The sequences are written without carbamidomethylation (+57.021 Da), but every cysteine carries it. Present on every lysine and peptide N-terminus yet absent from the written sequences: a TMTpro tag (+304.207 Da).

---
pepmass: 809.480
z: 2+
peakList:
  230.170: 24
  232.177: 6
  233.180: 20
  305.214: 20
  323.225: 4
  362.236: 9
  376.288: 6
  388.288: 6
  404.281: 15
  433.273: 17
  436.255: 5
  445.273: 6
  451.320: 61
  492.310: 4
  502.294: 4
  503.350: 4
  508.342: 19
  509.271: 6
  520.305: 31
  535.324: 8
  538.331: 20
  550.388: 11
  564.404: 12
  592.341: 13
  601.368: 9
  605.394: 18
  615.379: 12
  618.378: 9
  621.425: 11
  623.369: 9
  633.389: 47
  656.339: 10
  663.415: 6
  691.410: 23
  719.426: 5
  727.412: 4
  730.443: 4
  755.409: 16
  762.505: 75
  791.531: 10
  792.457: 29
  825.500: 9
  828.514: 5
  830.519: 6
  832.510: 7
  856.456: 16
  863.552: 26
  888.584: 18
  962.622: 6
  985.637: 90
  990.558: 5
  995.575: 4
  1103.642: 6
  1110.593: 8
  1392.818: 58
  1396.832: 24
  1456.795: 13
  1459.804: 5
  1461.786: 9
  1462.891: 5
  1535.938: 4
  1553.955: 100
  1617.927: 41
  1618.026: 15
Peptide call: GM(+15.99)FVTPTIK
Posterior probability: 0.99
Next best: nothing close
Elemental formula: C62[13C]14H126N12[15N]4O19S; Calculated monoisotopic mass: 1616.9457 Da; Matched intensity: 31%; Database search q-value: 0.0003; From protein: Complement C3 (C3, A0A9F2KVZ1); Position in protein: 80-88; Organism: Python bivittatus; Precursor neutral mass: 1616.945 Da; Order taken from the database: P6-T7
Ions assigned:
451.320  y1
564.404  y2
762.505  y4
863.552  y5
962.622  y6
362.236  b1
509.271  b2
656.339  b3
755.409  b4
856.456  b5
445.273  b2-64
592.341  b3-64
691.410  b4-64
792.457  b5-64
990.558  b7-64
1103.642  b8-64
727.412  a4
305.214  whole tag

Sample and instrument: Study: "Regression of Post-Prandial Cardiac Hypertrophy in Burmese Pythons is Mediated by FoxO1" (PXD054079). This one is from Python bivittatus. Conditions of this sample: material: heart ventricle tissue; mixed: pooled feeding timepoints (TMT multiplex). Enzymatic digestion was performed using trypsin. For these measurements the instrument was Q Exactive HF-X. Fragment peaks have been charge-reduced to 1+ wherever their charge could be determined.